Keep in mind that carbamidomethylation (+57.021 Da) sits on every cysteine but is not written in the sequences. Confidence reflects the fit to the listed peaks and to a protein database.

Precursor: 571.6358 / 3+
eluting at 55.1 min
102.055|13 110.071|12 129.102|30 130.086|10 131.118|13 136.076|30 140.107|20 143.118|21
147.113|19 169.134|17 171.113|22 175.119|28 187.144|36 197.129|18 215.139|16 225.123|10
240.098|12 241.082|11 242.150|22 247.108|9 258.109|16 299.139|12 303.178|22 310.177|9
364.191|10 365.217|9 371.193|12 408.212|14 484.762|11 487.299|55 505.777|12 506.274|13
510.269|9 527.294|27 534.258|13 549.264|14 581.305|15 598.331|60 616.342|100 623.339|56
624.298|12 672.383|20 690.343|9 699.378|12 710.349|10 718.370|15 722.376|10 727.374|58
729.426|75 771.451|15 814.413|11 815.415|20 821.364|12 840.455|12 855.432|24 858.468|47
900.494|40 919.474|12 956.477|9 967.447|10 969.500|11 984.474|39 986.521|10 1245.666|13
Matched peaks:
m/z 175.119: y1 +R
m/z 303.178: y2 +Q
m/z 487.299: y3 +K[Propionyl]
m/z 616.342: y4 +E
m/z 729.426: y5 +L
m/z 365.217: y5(2+)
m/z 858.468: y6 +E
m/z 986.521: y7 +Q
m/z 527.294: b4
m/z 598.331: b5 +A
m/z 727.374: b6 +E
m/z 364.191: b6(2+)
m/z 855.432: b7 +Q
m/z 984.474: b8 +E
m/z 840.455: y6-H2O
m/z 969.500: y7-NH3
m/z 484.762: y7-H2O(2+)
m/z 510.269: b4-NH3
m/z 581.305: b5-NH3
m/z 710.349: b6-NH3
m/z 967.447: b8-NH3
m/z 699.378: a6
m/z 956.477: a8
m/z 240.098: internal-EQ-H2O
m/z 258.109: internal-EQ
m/z 371.193: internal-QEL
m/z 102.055: Imm-E
Interpretation: QRELAEQELEK[Propionyl]QR
Confidence: probable, 85%
Runners-up: other - unlikely, 15%
PTMs: propionylation on K11
Elemental formula: C71H121N23O26
Theoretical neutral mass: 1711.8853 Da
Mass error: +0.2 ppm
Bonds covered: 9 of 12
From protein: Plectin (PLEC, Q15149)
Residues: 1823-1835
Organism: Homo sapiens

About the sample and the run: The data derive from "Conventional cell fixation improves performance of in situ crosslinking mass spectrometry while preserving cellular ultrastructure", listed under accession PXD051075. Species in the dataset: Escherichia coli and Homo sapiens. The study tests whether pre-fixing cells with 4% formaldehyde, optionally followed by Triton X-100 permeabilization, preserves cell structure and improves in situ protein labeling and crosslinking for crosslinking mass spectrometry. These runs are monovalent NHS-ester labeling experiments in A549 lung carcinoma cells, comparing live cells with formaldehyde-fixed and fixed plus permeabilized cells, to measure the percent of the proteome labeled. Sample conditions: strain: A549; material: cells; treatment: no fixation; dose: 1 mM labeling reagent; time: 30 min labeling; medium: Ham's F-12K with 10% FBS. The sample was digested using trypsin. Fragmentation was carried out by HCD, with Orbitrap Eclipse as the instrument.